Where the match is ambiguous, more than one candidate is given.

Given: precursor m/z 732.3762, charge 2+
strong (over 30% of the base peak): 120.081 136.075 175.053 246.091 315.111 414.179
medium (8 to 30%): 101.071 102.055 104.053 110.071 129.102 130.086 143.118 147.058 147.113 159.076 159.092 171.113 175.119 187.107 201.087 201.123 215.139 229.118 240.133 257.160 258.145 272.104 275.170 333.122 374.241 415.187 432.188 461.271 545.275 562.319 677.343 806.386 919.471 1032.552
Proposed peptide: [+43.0058]-MASVLIEDTSVQK
Estimated probability: 90%
Other possibilities: n/a
Elemental formula: C61H106N16O23S; Calculated mass: 1462.7337 Da; Explained intensity: 75%; Bond coverage: 12 of 12; Precursor neutral mass: 1462.738 Da; Order taken from the database: none
Identified fragments: 101.071 [immonium Q], 102.055 [immonium E], 104.053 [immonium M], 129.102 [y1-H2O], 130.086 [y1-NH3], 147.058 [a1], 147.113 [y1], 159.076 [int AS], 175.053 [b1], 187.107 [int SV], 246.091 [b2], 257.160 [y2-H2O], 258.145 [y2-NH3], 275.170 [y2], 315.111 [b3-H2O], 333.122 [b3], 374.241 [y3], 414.179 [b4-H2O], 432.188 [b4], 461.271 [y4], 545.275 [b5], 562.319 [y5], 677.343 [y6], 806.386 [y7], 919.471 [y8], 1032.552 [y9]

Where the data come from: The biological source of the sample is Prorocentrum donghaiense. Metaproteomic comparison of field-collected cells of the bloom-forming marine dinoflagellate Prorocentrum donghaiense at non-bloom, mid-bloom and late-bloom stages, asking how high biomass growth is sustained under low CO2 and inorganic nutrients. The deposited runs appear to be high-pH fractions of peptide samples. Protein cleavage by trypsin. Fragmentation: HCD; instrument: Q Exactive HF.